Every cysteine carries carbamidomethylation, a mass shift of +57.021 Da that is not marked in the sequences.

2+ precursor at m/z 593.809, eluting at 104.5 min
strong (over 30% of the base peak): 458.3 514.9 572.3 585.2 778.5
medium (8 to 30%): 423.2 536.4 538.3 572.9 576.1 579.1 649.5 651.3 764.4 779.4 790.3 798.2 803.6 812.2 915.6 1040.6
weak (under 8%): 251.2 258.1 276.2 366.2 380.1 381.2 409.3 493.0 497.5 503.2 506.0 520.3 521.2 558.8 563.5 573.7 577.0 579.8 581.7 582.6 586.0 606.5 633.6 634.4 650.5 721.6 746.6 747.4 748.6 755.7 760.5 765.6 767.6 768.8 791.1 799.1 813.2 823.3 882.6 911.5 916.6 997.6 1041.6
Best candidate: [+43.0058]-DLHELIFEK (80%)
Precursor neutral mass: 1185.603 Da
Peak assignments:
| m/z | ion |
|---|---|
| 514.9 | y8 2+ |
| 585.2 | parent-H2O 2+ |
| 458.3 | y7 2+ |
| 778.5 | y6 |
| 764.4 | b6 |
| 649.5 | y5 |
| 423.2 | y3 |
| 915.6 | y7 |
| 779.4 | y6 iso1 |
| 538.3 | b4 |
| 536.4 | y4 |
| 651.3 | b5 |
| 1040.6 | b8 |
| 409.3 | b3 |
| 916.6 | y7 iso1 |
| 911.5 | b7 |
| 276.2 | y2 |
| 760.5 | y6-H2O |
| 650.5 | y5 iso1 |
| 258.1 | y2-H2O |
| 765.6 | b6 iso1 |
| 520.3 | b4-H2O |
| 1041.6 | b8 iso1 |

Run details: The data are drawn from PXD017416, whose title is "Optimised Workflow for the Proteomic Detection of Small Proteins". Sample source (organism): Bacillus subtilis subsp. subtilis str. 168. The sample: strain: 168 trp+; material: cells; extract: Lys-C digest; method: LTQ Orbitrap Elite, CID. Fragmentation by CID. Fragment masses are of low resolution, good to about 0.5 m/z.